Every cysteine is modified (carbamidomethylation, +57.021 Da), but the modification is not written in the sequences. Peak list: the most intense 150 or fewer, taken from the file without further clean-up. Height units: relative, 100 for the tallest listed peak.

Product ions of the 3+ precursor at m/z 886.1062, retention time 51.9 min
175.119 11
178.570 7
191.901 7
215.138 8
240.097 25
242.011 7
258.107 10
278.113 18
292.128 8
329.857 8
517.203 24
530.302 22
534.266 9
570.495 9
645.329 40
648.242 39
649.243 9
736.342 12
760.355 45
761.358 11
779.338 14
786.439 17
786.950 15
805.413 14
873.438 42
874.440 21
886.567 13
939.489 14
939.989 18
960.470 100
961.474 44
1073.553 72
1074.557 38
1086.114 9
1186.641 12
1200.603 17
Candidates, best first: {"EQYNMLGGKYQGTILSIDDNLQR": "strong"}
Modified residues: none
Formula: C114H182N32O39S
Mass error: +0.2 ppm
Share of listed intensity explained: 82%
Bond coverage: 10 of 22
From protein: Desmoglein-1 (DSG1, Q02413)
Protein positions: 451-473
Observed mass: 2655.297 Da
Order not fixed by the main ion series: E1-Q2, Y3-L6, G7-T13, N20-Q22
Peak assignments: 960.470: y8, 1073.553: y9, 760.355: y6, 961.474: y8 M+1, 873.438: y7, 645.329: y5, 648.242: b5-H2O, 1074.557: y9 M+1, 240.097: b2-H2O, 517.203: b4-H2O, 530.302: y4, 874.440: y7 M+1, 278.113: int. YN, 939.989: y17^2 M+1, 779.338: b6, 939.489: y17^2, 1186.641: y10, 761.358: y6 M+1, 175.119: y1, 258.107: b2, 649.243: b5-H2O M+1, 292.128: int. QY, 215.138: int. TI

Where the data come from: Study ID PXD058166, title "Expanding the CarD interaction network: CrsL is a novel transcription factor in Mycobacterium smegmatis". The sample is from Mycolicibacterium smegmatis. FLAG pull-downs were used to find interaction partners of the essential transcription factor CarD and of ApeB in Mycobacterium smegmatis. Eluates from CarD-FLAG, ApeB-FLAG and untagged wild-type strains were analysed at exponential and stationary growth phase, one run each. The sample: material: cells; genotype: CarD-FLAG; treatment: anhydrotetracycline induction; dose: 1 ng/mL anhydrotetracycline; time: exponential phase (6 h); medium: Middlebrook 7H9 with 0.2% glycerol and 0.05% Tween 80; extract: anti-FLAG immunoprecipitation eluate. Proteins were subjected to digestion with trypsin. Mass spectrometer Orbitrap Fusion Lumos, fragmentation HCD.